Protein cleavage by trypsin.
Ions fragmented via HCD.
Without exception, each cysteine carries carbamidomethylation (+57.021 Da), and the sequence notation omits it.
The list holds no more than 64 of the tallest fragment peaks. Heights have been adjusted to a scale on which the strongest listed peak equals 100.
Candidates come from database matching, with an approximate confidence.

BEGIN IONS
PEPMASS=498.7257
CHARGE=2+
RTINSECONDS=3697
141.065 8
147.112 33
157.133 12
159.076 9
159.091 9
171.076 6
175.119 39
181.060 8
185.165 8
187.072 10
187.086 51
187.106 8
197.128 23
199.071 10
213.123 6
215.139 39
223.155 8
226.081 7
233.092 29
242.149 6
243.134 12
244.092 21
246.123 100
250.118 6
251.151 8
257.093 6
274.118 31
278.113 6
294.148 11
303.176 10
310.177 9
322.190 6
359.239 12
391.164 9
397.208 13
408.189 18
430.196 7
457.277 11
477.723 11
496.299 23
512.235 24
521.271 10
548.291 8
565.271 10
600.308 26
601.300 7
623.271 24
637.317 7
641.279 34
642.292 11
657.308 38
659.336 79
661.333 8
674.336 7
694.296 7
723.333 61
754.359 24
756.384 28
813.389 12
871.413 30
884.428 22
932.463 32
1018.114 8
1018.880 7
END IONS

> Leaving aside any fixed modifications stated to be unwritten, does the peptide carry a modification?
Yes, as follows: oxidation on M7.

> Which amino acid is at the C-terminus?
K = lysine.

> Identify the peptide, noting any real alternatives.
{"SWSDLNM[+15.9949]K": "high"}

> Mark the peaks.
147.112,y1
159.091,imm W
246.123,a2
274.118,b2
294.148,y2
391.164,y3-NH3
408.189,y3
457.277,y4-CH4SO
521.271,y4
659.336,y6-CH4SO
723.333,y6

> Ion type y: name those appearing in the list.
y1, y2, y3, y4 and y6.

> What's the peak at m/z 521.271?
m/z 521.271 is identified as y4, representing the last 4 residues (LNMK), charge 1+.

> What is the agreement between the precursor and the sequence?
Taking 498.7264 as the calculated m/z, the error equals -1.4 ppm.

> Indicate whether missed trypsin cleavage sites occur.
Zero.